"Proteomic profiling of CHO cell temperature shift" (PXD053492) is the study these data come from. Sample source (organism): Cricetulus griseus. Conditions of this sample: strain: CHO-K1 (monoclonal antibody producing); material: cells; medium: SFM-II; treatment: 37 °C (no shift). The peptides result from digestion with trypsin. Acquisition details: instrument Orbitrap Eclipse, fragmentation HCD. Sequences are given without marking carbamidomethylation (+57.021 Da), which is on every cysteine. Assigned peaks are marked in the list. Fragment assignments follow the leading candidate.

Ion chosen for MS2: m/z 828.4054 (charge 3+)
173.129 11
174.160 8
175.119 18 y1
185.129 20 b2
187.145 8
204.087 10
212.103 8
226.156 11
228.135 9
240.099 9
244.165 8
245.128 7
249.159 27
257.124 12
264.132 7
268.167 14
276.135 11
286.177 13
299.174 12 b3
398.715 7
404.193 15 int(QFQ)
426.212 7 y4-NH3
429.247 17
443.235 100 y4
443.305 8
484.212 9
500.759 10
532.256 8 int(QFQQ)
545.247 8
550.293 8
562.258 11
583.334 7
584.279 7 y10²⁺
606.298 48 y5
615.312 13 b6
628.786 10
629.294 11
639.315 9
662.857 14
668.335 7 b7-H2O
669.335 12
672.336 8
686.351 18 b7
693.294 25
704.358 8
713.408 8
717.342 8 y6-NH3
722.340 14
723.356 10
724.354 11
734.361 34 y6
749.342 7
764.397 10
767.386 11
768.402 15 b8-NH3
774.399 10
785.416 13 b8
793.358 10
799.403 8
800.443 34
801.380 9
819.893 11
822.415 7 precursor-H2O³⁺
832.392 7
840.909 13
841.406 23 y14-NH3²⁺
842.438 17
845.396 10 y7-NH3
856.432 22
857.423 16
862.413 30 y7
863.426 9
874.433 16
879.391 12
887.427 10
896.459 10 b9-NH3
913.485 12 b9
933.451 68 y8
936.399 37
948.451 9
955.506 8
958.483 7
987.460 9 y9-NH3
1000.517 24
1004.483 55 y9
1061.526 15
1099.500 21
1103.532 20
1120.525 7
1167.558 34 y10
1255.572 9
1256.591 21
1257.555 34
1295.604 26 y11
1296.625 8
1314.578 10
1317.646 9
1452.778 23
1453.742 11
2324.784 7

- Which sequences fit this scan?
  ALNSQTAVQFQQYAAQQYPGNR, probability 99%

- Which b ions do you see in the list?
  b2, b3, b6, b7, b8 and b9.

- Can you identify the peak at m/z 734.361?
  Ion: y6. m/z: 734.361. Corresponds to the last 6 residues (QYPGNR), charge 1+.

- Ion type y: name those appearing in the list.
  y1, y4, y5, y6, y7, y8, y9, y10 and y11.